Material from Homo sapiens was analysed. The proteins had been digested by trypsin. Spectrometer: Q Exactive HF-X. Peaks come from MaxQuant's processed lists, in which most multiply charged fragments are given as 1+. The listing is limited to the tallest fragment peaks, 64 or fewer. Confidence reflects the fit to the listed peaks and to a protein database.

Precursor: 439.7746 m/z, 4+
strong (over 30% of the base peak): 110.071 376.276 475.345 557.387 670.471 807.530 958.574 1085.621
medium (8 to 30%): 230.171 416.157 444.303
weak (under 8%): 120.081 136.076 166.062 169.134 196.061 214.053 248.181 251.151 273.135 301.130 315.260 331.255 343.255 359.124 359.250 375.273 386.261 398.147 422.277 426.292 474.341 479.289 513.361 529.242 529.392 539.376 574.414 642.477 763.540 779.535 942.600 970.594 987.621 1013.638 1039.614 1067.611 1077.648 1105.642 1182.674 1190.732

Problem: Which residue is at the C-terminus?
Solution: K (lysine).

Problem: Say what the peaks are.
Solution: b(7) at 1085.621; y(1) at 376.276; b(4) at 670.471; imm H at 110.071; y(2) at 475.345; b(5) at 807.530; b(3) at 557.387; intact tag at 230.171; HYD internal at 416.157; b(2) at 444.303; b(6) at 970.594; a(5) at 779.535; imm Y at 136.076; b(1) at 343.255; a(4) at 642.477; b(7)-H2O at 1067.611; b(8) at 1182.674; a(3) at 529.392; LHYD internal at 529.242; HY internal at 301.130; b(3)-H2O at 539.376; a(6) at 942.600; y(3) at 574.414; LH internal at 251.151; y(1)-NH3 at 359.250; a(1) at 315.260; HY-CO internal at 273.135; b(2)-H2O at 426.292

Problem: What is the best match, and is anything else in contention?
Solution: [TMT6plex]-LTLLHYDPVVK[TMT6plex] (near certain)